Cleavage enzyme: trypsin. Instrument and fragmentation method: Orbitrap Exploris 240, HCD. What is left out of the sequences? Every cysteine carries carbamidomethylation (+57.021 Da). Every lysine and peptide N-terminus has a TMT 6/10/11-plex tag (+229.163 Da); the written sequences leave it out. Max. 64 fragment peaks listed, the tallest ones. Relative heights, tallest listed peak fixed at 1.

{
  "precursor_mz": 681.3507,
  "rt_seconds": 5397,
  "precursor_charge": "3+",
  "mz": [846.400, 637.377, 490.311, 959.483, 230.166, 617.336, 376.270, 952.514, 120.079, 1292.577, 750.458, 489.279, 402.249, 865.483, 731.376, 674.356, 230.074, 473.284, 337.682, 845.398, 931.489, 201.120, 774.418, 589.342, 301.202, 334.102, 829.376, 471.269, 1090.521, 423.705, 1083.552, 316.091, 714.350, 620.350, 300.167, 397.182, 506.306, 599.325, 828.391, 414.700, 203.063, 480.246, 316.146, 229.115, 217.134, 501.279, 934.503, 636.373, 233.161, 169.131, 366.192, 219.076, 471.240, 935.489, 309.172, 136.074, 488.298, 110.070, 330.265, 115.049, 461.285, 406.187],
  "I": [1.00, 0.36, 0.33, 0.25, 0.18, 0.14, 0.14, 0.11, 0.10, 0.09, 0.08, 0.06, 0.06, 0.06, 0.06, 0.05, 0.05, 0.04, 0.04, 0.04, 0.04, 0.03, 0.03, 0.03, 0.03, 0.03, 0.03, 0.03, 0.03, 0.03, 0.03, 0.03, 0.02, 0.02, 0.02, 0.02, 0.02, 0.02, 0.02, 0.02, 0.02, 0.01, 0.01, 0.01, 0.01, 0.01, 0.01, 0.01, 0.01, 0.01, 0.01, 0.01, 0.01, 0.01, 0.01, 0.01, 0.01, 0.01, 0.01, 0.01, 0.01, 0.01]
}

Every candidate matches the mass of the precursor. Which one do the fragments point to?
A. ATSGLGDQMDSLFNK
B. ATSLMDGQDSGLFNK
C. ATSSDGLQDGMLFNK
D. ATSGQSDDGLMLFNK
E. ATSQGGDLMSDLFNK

The answer is E. Matched b and y ions per candidate: 12 for A, 8 for B, 8 for C, 9 for D and 17 for E.

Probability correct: 99%
Assignments: 115.049 int GG | 120.079 F immonium | 201.120 int DL-CO | 203.063 int SD | 219.076 int MS | 229.115 int DL | 230.074 int GGD | 230.166 intact tag | 301.202 b1 | 316.091 int MSD-H2O | 316.146 int SDL | 334.102 int MSD | 376.270 y1 | 402.249 b2 | 461.285 a3 | 471.269 b3-H2O | 473.284 y2-NH3 | 489.279 b3 | 490.311 y2 | 589.342 a4 | 599.325 b4-H2O | 617.336 b4 | 620.350 y3-NH3 | 637.377 y3 | 674.356 b5 | 714.350 b6-NH3 | 731.376 b6 | 750.458 y4 | 828.391 b7-H2O | 829.376 b7-NH3 | 846.400 b7 | 865.483 y5 | 931.489 a8 | 934.503 y6-H2O | 935.489 y6-NH3 | 952.514 y6 | 959.483 b8 | 1083.552 y7 | 1090.521 b9 | 1292.577 b11